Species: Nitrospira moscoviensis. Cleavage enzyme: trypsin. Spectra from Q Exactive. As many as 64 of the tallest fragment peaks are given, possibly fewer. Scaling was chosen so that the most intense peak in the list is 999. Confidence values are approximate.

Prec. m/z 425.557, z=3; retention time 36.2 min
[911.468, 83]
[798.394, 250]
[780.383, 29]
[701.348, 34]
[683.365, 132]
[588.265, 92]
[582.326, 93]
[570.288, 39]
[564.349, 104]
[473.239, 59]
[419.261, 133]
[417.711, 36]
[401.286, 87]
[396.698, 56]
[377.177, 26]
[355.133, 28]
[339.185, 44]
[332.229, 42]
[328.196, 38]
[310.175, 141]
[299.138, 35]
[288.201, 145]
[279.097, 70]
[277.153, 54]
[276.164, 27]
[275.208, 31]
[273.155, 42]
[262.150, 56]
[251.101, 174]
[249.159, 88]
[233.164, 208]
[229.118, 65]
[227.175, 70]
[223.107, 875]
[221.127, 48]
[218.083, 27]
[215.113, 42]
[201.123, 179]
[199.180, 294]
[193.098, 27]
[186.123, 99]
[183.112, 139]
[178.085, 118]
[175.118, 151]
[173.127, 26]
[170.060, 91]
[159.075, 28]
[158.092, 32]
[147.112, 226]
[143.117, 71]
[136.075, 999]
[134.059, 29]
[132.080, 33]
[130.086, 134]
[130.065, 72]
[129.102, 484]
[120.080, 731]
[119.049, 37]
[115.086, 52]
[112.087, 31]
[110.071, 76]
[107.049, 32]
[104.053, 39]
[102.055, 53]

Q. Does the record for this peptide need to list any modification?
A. No.

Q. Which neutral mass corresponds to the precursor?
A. Result 1273.649 Da; calc: (m/z − 1.00728) × 3.

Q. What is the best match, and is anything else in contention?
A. SYLLDTYSGKK
Confidence: very high

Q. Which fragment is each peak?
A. 147.112: y_1+, 275.208: y_2+, 332.229: y_3+, 419.261: y_4+, 582.326: y_5+, 683.365: y_6+, 798.394: y_7+, 911.468: y_8+, 251.101: b_2+, 129.102: y_1-H2O+, 130.086: y_1-NH3+, 780.383: y_7-H2O+, 223.107: a_2+, 186.123: int. GK, 199.180: int. LL-CO, 201.123: int. LD-CO, 227.175: int. LL, 229.118: int. LD, 249.159: int. YL-CO, 273.155: int. SGK, 277.153: int. YL, 136.075: imm. Y

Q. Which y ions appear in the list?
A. y1, y2, y3, y4, y5, y6, y7 and y8.